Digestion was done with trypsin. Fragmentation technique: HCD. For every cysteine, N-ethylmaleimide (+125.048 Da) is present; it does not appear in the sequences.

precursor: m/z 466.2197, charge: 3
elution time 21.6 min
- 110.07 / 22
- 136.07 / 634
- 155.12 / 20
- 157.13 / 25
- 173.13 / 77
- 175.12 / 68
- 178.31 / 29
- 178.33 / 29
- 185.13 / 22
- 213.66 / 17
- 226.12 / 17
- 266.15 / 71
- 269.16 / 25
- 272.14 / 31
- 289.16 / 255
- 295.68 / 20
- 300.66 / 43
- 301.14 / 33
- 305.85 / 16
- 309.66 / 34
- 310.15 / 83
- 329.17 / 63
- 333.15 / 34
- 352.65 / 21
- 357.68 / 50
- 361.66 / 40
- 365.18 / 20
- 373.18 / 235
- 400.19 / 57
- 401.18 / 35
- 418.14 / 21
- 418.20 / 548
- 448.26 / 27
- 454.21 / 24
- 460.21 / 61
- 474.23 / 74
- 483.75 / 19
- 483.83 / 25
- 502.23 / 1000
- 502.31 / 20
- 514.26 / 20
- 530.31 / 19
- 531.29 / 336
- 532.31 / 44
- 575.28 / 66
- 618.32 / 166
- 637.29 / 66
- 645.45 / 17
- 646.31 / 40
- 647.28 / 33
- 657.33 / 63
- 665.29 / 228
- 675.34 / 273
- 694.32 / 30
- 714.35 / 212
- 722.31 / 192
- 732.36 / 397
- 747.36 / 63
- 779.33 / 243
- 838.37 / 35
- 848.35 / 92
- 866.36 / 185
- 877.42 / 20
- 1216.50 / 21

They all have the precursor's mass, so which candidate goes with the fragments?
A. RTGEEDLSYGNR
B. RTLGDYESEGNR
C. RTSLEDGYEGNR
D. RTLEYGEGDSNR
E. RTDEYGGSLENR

E: RTDEYGGSLENR. Per candidate, the matched b and y ions number 2 for A, 3 for B, 2 for C, 2 for D and 17 for E.

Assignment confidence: highly likely
Alternative assignments: RTDEYGGSIENR - less likely
Assignments under the best match:
Imm-Y: 136.07
y1: 175.12
y4²⁺: 266.15
y2-NH3: 272.14
y2: 289.16
y5-H2O²⁺: 300.66
y5²⁺: 309.66
y6-H2O²⁺: 329.17
b5²⁺: 333.15
b6-H2O²⁺: 352.65
y7-H2O²⁺: 357.68
b6²⁺: 361.66
b3: 373.18
y3-H2O: 400.19
y3-NH3: 401.18
y3: 418.20
precursor-H2O³⁺: 460.21
a4: 474.23
b4: 502.23
y4-NH3: 514.26
y4: 531.29
y5: 618.32
a5: 637.29
b5-H2O: 647.28
y6-H2O: 657.33
b5: 665.29
y6: 675.34
a6: 694.32
y7-H2O: 714.35
b6: 722.31
y7: 732.36
b7: 779.33
a8: 838.37
b8-H2O: 848.35
b8: 866.36
y8-H2O: 877.42